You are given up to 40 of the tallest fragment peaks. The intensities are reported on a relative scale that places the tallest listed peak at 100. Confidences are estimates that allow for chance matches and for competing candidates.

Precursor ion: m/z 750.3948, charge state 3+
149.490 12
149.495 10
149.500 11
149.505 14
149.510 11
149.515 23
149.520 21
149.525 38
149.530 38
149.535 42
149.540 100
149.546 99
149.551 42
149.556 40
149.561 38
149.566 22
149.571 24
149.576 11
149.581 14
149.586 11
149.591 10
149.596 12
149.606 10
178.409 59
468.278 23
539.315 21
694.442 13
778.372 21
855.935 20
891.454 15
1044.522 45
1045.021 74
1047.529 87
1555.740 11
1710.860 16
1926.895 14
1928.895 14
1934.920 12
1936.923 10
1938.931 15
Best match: unassigned

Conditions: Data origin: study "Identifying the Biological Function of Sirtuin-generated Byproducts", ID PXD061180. Species of origin: Homo sapiens. The study asks whether O-acetyl-ADP-ribose, a byproduct of sirtuin deacetylation, and related metabolites bind proteins. HCT116 cell lysates were treated with water or each metabolite, heated over a temperature gradient, and the soluble proteome was quantified in one TMTpro multiplex using a proteome integral solubility (PISA) assay. The runs are basic reversed-phase fractions of that single multiplex. Sample conditions: strain: HCT116; material: cell lysate; extract: soluble fraction after 48-58 °C heat gradient; multiplexed treatments: water control, O-acetyl-ADP-ribose, ADP-ribose, nicotinamide, NAD, AMP (1 mM each). Proteolytic enzyme: trypsin. The spectra come from Orbitrap Fusion Lumos, and fragmentation was by HCD.